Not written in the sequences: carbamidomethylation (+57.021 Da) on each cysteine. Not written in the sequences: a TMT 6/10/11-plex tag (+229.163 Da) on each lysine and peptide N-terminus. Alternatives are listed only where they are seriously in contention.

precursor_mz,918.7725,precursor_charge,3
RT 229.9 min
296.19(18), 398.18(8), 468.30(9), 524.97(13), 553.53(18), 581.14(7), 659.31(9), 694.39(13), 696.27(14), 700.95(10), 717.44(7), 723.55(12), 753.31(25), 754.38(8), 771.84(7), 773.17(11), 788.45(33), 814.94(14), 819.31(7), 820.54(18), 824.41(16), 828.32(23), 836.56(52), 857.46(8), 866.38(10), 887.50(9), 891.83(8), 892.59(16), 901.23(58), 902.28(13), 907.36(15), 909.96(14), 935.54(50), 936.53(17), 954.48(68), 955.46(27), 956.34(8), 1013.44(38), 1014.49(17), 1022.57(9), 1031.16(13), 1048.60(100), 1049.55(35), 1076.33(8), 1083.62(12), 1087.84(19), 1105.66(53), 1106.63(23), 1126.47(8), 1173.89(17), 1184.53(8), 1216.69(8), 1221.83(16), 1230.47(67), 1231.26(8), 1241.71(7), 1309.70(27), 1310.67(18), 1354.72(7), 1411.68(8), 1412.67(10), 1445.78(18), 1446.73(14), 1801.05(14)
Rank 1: NSSAQAFLGPENPEEPYLDGINY 99%
Modified residues: only the fixed ones | Formula: C120[13C]4H181N28[15N]O42 | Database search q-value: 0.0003 | From protein: Structural maintenance of chromosomes protein 1A (Smc1a, Q9Z1M9) | Protein positions: 1091-1113 | Protein's organism: Rattus norvegicus | Order taken from the database: N1-Q5, P10-N12, D19-G20, N22-Y23
Annotated peaks: {"b8": 1048.60, "y8": 954.48, "b21++": 1230.47, "b15++": 901.23, "b9": 1105.66, "b14++": 836.56, "b7": 935.54, "b8 iso1": 1049.55, "b6": 788.45, "y11": 1309.70, "y8 iso1": 955.46, "b9 iso1": 1106.63, "b18++": 1087.84, "b12": 1445.78, "b9++": 553.53, "y11 iso1": 1310.67, "y2": 296.19, "b20++": 1173.89, "b12 iso1": 1446.73, "b15": 1801.05, "b17++": 1031.16, "b8++": 524.97, "y6": 694.39, "y9": 1083.62, "b12++": 723.55, "b7++": 468.30, "y7": 857.46, "b15-H2O++": 891.83, "b10-H2O": 1184.53, "y5": 581.14, "b13++": 771.84, "b5": 717.44}

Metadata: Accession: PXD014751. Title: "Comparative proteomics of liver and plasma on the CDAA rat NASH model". The sample is from Rattus norvegicus. Recorded for this sample: strain: Han Wistar (RjHan:WI); time: 12 weeks on diet; diet: CDAA and CSAA animals mixed in one TMT plex. The proteins had been digested by trypsin. Spectra were recorded on Orbitrap Fusion Lumos using CID fragmentation. MS2 resolution: low (0.5 m/z tolerance).